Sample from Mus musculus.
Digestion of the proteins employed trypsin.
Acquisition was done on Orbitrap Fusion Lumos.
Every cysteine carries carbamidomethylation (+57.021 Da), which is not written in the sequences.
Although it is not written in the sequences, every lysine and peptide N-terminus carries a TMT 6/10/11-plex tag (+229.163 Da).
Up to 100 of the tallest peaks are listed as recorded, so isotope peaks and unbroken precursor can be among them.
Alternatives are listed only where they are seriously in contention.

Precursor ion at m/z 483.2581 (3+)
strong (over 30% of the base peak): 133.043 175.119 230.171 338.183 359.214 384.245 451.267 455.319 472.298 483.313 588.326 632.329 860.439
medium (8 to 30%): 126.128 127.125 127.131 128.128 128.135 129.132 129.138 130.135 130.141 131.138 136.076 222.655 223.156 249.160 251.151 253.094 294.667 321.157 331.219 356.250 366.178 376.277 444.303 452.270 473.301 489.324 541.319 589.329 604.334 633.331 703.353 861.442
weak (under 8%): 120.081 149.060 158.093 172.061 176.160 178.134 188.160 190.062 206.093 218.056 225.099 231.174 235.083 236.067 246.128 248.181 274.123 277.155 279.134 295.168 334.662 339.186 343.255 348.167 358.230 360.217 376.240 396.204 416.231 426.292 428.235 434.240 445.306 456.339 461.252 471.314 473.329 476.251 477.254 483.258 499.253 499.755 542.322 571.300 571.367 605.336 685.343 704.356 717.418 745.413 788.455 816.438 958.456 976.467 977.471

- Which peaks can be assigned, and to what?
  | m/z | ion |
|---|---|
| 126.128 | tag reporter |
| 127.125 | tag reporter |
| 127.131 | tag reporter |
| 128.128 | tag reporter |
| 128.135 | tag reporter |
| 129.132 | tag reporter |
| 129.138 | tag reporter |
| 130.135 | tag reporter |
| 130.141 | tag reporter |
| 131.138 | tag reporter |
| 133.043 | C(cam) immonium |
| 136.076 | Y immonium |
| 158.093 | y1-NH3 |
| 175.119 | y1 |
| 223.156 | int(HL-CO) |
| 225.099 | int(DH-CO) |
| 230.171 | tag ion |
| 231.174 | tag ion M+1 |
| 246.128 | int(IC-CO) |
| 249.160 | int(LY-CO) |
| 251.151 | int(HL) |
| 253.094 | int(DH) |
| 274.123 | int(IC) |
| 277.155 | int(LY) |
| 294.667 | y4++ |
| 295.168 | y4++ M+1 |
| 321.157 | y2-NH3 |
| 331.219 | a1 |
| 338.183 | y2 |
| 339.186 | y2 M+1 |
| 359.214 | b1 |
| 360.217 | b1 M+1 |
| 366.178 | int(LDH) |
| 434.240 | y3-NH3 |
| 444.303 | a2 |
| 445.306 | a2 M+1 |
| 451.267 | y3 |
| 452.270 | y3 M+1 |
| 472.298 | b2 |
| 473.301 | b2 M+1 |
| 483.258 | p+++ |
| 499.253 | b6++ |
| 499.755 | b6++ M+1 |
| 571.300 | y4-NH3 |
| 588.326 | y4 |
| 589.329 | y4 M+1 |
| 604.334 | a3 |
| 605.336 | a3 M+1 |
| 632.329 | b3 |
| 633.331 | b3 M+1 |
| 685.343 | y5-H2O |
| 703.353 | y5 |
| 704.356 | y5 M+1 |
| 717.418 | a4 |
| 745.413 | b4 |
| 816.438 | y6 |
| 860.439 | b5 |
| 861.442 | b5 M+1 |
| 958.456 | y7-H2O |
| 976.467 | y7 |
| 977.471 | y7 M+1 |

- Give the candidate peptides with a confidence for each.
  1. EICLDHLYR | 99%

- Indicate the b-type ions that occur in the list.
  b1, b2, b3, b4, b5 and b6.

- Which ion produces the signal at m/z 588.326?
  The ion observed at m/z 588.326 is y4. It represents the last 4 residues (HLYR), charge 1+.

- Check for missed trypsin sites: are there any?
  None present.